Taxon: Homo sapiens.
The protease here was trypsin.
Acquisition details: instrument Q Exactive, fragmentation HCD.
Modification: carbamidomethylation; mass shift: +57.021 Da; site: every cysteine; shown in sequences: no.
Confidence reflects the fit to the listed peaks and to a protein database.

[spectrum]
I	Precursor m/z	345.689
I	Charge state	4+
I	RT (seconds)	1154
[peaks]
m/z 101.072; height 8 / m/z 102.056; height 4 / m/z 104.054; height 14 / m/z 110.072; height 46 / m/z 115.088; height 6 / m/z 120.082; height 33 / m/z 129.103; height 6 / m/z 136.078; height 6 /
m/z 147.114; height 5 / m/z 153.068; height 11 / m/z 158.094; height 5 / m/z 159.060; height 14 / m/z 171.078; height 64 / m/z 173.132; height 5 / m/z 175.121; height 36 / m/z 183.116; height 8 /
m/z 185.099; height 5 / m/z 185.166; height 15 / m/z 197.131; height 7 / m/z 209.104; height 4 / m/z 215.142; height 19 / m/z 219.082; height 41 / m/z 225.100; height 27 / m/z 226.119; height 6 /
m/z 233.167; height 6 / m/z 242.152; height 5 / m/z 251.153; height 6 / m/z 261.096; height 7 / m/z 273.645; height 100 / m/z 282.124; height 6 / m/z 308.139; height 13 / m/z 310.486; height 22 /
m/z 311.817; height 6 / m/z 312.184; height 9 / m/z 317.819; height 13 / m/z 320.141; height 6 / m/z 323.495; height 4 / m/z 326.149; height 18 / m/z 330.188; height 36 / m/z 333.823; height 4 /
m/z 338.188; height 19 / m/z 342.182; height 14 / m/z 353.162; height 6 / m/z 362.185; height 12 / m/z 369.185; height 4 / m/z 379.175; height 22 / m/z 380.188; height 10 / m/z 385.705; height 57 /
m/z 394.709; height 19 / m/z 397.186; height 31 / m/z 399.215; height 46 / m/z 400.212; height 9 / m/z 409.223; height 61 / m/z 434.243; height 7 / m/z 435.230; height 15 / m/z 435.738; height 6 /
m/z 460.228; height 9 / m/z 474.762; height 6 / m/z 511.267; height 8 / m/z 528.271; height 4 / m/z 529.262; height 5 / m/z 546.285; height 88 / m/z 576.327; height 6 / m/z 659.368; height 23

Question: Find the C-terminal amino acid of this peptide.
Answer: Arginine [R].

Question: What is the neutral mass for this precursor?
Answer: The calculation (m/z − 1.00728) × 4 returns 1378.727 Da.

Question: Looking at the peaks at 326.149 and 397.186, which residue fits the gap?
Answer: The gap equals 71.037 and corresponds to alanine (A), which has a residue mass of 71.037.

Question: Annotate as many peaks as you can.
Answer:
imm(Q): 101.072
imm(H): 110.072
imm(F): 120.082
y1-17: 158.094
y1: 175.121
b2: 225.100
internal PQ: 226.119
y4^2: 273.645
b3-18: 308.139
y2: 312.184
b3: 326.149
y5^2: 330.188
b4-18: 379.175
b4: 397.186
y3: 399.215
y4-18: 528.271
y4-17: 529.262
y4: 546.285
y5: 659.368

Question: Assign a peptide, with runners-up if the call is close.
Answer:
1. SHTAPQVLFSHR: 0.99